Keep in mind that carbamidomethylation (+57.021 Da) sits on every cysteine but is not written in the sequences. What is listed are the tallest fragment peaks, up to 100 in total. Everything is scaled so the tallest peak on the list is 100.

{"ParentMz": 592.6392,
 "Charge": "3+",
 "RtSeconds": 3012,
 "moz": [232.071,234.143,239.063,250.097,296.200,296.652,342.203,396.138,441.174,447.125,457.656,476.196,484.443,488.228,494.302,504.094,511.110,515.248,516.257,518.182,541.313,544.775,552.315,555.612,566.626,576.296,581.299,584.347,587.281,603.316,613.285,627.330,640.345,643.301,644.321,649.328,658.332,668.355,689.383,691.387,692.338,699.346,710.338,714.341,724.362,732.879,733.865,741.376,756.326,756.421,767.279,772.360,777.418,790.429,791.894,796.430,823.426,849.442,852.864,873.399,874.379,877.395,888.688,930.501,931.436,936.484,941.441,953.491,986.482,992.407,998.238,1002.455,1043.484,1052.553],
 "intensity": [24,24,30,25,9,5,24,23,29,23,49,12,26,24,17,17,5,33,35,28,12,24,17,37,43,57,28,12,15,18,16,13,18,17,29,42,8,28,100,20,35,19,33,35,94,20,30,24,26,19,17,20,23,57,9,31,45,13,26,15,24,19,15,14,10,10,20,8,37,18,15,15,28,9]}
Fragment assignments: y2 at 234.143; y5 at 576.296; y6 at 689.383; y7 at 790.429; y8 at 953.491; y9 at 1052.553; b7 at 724.362; b8 at 823.426; b9 at 986.482; b12(2+) at 658.332; y8-17 at 936.484; b3-18 at 296.200; b6-18 at 649.328; IDI internal at 342.203
Top candidate: LTVEHSGVYTIDINSK
Posterior probability: 90%
Elemental formula: C78H126N20O27; Precursor error: -8.1 ppm; Bonds covered: 7 of 15; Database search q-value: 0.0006; Order not fixed by the main ion series: L1-G7, I13-N14, S15-K16

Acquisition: Digestion protease: trypsin. The mass spectrometer used for acquisition was timsTOF Pro.